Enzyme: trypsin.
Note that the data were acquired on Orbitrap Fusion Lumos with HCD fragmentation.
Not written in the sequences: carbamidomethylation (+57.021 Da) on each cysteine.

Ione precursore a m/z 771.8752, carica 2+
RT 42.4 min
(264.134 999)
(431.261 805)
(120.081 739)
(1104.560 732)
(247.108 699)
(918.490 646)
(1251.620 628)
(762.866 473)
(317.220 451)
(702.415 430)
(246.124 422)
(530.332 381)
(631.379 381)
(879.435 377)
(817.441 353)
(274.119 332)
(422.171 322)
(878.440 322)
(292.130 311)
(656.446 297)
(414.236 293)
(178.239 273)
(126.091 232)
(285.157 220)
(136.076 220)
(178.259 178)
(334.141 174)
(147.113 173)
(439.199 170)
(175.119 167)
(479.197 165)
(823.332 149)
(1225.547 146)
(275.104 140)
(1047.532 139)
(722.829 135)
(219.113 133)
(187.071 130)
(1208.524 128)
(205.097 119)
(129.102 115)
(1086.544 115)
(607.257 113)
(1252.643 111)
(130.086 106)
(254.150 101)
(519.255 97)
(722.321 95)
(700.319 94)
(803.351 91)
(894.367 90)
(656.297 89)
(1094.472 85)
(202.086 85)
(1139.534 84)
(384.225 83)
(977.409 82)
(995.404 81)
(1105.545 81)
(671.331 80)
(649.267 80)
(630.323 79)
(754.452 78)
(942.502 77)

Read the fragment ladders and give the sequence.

The precursor at m/z 771.8752 with charge 2+ has a neutral mass of 1541.736 Da.

y series, reading in from the C-terminus, initial value water plus a proton (19.018):
y1 147.113: +128.095 = K
y? 317.220: +170.107 = possibly A + V, or G + L/I (order not shown)
y? 431.261: +114.041 = N
y? 530.332: +99.071 = V
y? 631.379: +101.047 = T
y? 702.415: +71.036 = A
y? 817.441: +115.026 = D
y? 918.490: +101.049 = T
y? 1047.532: +129.042 = E
y? 1104.560: +57.028 = G
y? 1251.620: +147.060 = F
Last y -> MH+ (whole peptide): 291.12 = possibly Q + Y (order not shown)

b ladder from the N-terminus, baseline proton = 1.007:
b2 292.130: +291.123 = possibly Q + Y (order not shown)
b3 439.199: +147.069 = F

Reading, N- to C-terminus: [gap 291.123]FGETDATVN[gap 170.107]K (unresolved stretches are given as masses).

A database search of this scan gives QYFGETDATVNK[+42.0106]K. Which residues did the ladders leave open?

Gap 291.123 -> QY (291.122)
Gap 170.107 -> K[+42.0106] (170.106)
The peptide's calculated mass is 1541.736 Da.

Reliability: high, 90%
Matched peaks: 120.081 -> imm. F; 126.091 -> imm. K(ac)-NH3; 129.102 -> y1-H2O; 130.086 -> y1-NH3; 136.076 -> imm. Y; 147.113 -> y1; 187.071 -> int(GE); 205.097 -> int(FG); 264.134 -> a2; 274.119 -> b2-H2O; 275.104 -> b2-NH3; 285.157 -> int(NK[+42.0106]); 292.130 -> b2; 317.220 -> y2; 334.141 -> int(FGE); 384.225 -> int(VNK[+42.0106]); 414.236 -> y3-NH3; 422.171 -> b3-NH3; 431.261 -> y3; 439.199 -> b3; 479.197 -> b4-NH3; 530.332 -> y4; 607.257 -> b5-H2O; 631.379 -> y5; 702.415 -> y6; 762.866 -> precursor-H2O++; 817.441 -> y7; 823.332 -> b7-H2O; 894.367 -> b8-H2O; 918.490 -> y8; 995.404 -> b9-H2O; 1047.532 -> y9; 1086.544 -> y10-H2O; 1094.472 -> b10-H2O; 1104.560 -> y10; 1208.524 -> b11-H2O; 1251.620 -> y11